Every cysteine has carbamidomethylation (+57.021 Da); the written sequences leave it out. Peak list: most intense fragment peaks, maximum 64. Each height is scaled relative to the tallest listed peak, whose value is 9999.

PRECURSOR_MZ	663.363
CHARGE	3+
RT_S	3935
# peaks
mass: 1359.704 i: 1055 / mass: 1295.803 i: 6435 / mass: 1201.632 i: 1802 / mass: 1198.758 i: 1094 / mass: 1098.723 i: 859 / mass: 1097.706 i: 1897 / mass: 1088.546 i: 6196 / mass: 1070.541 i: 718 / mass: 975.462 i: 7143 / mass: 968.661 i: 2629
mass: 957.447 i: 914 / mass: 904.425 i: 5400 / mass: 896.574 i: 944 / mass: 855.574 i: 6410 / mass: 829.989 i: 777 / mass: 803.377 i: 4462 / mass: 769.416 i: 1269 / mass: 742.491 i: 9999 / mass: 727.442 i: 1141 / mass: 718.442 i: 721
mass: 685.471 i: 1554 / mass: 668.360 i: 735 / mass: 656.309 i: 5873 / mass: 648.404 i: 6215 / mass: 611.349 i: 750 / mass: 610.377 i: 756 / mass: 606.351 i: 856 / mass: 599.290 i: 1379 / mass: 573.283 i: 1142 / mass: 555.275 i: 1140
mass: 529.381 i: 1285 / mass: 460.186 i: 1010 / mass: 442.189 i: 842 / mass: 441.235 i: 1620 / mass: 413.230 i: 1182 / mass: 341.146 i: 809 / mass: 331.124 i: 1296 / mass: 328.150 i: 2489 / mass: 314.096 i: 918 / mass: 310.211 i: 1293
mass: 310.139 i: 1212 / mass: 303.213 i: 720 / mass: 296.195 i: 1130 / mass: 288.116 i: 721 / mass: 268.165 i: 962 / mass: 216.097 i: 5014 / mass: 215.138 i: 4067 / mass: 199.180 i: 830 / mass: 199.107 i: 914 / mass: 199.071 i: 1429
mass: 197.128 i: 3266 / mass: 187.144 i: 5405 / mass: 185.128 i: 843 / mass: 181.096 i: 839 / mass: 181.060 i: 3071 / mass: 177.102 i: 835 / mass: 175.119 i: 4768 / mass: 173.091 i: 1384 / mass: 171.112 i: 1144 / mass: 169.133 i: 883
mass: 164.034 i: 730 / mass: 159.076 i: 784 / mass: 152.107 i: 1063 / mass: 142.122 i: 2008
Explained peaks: y7 (742.491), y12 (1295.803), y8 (855.574), y12++ (648.404), b2 (216.097), y1 (175.119), y9 (968.661), internal PTE (328.150), y10 (1097.706), internal PTEI (441.235), y6 (685.471), b2-NH3 (199.071), b3 (331.124), y4 (529.381), internal PTE-H2O (310.139), y14++ (727.442), y11 (1198.758), b3-NH3 (314.096), y2 (303.213)
Sequence: SQDGFGTPTEILGGVLLKR - secure
Mods: none; Chemical formula: C88H146N24O28; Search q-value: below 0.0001; From protein: Saccharopine dehydrogenase NADP binding domain-containing protein (PHATRDRAFT_41409, B7GE54); Protein's organism: Phaeodactylum tricornutum

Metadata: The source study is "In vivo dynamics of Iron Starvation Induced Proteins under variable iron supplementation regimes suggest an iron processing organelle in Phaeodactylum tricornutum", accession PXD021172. The biological source of the sample is Phaeodactylum tricornutum. Recorded for this sample: material: cells. Proteins were proteolysed with trypsin. Data were collected on Q Exactive Plus.